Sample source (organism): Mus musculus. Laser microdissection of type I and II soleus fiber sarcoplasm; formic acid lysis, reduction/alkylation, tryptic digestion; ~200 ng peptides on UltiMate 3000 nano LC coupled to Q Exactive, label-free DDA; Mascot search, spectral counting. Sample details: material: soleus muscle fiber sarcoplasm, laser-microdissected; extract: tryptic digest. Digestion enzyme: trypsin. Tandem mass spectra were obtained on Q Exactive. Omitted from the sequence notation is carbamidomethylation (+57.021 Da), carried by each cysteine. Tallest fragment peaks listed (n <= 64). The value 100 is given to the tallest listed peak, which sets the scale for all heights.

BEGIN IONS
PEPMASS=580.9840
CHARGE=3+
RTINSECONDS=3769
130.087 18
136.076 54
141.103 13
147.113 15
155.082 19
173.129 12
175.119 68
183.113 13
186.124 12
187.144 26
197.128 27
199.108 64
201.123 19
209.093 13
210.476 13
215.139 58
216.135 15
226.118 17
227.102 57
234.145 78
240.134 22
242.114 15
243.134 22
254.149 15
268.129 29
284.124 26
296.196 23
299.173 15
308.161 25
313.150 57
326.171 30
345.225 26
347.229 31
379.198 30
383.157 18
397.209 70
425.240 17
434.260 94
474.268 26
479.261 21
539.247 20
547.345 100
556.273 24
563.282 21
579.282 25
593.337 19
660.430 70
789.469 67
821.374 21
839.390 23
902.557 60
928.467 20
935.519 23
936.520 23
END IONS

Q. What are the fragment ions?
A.
147.11	y1
234.15	y2
347.23	y3
434.26	y4
547.35	y5
660.43	y6
789.47	y7
902.56	y8
593.34	y11++
556.27	b5
839.39	b8
130.09	y1-NH3
226.12	b2-H2O
227.10	b2-NH3
539.25	b5-NH3
821.37	b8-H2O
216.14	a2
155.08	internal PG
173.13	internal LS-CO
183.11	internal LS-H2O
201.12	internal LS
215.14	internal EL-CO
243.13	internal EL
284.12	internal PGE
313.15	internal PSQ
397.21	internal PGEL

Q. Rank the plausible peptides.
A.
* DKPSQPGELEILSISK - 0.99

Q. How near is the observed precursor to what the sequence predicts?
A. m/z (calc) = 580.9841; error = -0.2 ppm.

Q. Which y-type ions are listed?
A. y1, y2, y3, y4, y5, y6, y7, y8 and y11.